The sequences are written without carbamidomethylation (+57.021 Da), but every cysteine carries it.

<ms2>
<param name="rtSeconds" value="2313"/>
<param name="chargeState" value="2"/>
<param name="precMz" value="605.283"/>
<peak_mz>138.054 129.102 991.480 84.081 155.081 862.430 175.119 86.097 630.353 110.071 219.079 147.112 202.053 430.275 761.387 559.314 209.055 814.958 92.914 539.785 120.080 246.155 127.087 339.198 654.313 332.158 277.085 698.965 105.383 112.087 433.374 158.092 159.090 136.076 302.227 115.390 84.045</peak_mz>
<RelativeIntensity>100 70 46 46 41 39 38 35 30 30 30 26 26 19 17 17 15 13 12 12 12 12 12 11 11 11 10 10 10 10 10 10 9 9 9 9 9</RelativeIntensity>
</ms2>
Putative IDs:
- AM[Oxidation]ETMAEALAR (confidence 0.99)
Calculated monoisotopic mass: 1208.5529 Da | Backbone bonds with an ion: 8 of 10 | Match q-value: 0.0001 | Source protein: DUF5667 domain-containing protein (NITMOv2_1023, A0A0K2G948) | Measured neutral mass: 1208.551 Da
What each peak is: 84.045 -> imm. E-H2O, 86.097 -> imm. L/I, 112.087 -> imm. R-NH3, 155.081 -> b2-CH4SO, 158.092 -> y1-NH3, 175.119 -> y1, 219.079 -> b2, 246.155 -> y2, 430.275 -> y4, 559.314 -> y5, 630.353 -> y6, 761.387 -> y7, 862.430 -> y8, 991.480 -> y9

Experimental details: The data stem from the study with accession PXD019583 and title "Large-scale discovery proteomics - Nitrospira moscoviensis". This one is from Nitrospira moscoviensis. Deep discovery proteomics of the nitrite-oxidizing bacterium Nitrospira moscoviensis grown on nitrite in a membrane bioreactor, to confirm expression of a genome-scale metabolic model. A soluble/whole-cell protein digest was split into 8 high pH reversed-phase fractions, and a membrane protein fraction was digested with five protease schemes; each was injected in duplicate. Sample details: run type: fraction series; strain: M-1; genome: NZ_CP011801.1; material: cells; medium: NOB mineral salts medium with nitrite; setting: membrane bioreactor, steady state; extract: soluble protein fraction, high pH reversed-phase fractionated; fraction: high pH fraction 4. enzyme=trypsin. The mass spectrometer was Q Exactive.